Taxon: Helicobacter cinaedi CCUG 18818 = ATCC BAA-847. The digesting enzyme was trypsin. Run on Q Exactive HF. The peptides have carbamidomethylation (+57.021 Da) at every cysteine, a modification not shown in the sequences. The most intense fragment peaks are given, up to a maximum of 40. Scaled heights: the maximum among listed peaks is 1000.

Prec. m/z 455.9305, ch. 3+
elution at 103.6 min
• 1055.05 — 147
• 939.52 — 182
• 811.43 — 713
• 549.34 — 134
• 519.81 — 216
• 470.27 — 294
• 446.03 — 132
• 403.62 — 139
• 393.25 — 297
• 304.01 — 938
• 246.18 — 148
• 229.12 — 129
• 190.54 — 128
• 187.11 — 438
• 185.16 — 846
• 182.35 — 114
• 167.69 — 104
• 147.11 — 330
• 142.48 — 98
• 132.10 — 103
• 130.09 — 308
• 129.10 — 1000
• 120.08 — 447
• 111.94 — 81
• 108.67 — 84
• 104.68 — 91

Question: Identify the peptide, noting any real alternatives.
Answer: {"VIDVKDFGVFVK": "firm, 99%"}

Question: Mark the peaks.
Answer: y1 = 147.11 | y2 = 246.18 | y3 = 393.25 | y5 = 549.34 | y7 = 811.43 | y8 = 939.52 | y8 2+ = 470.27 | y9 2+ = 519.81 | y1-H2O = 129.10 | y1-NH3 = 130.09 | a2 = 185.16 | int. ID = 229.12 | immonium F = 120.08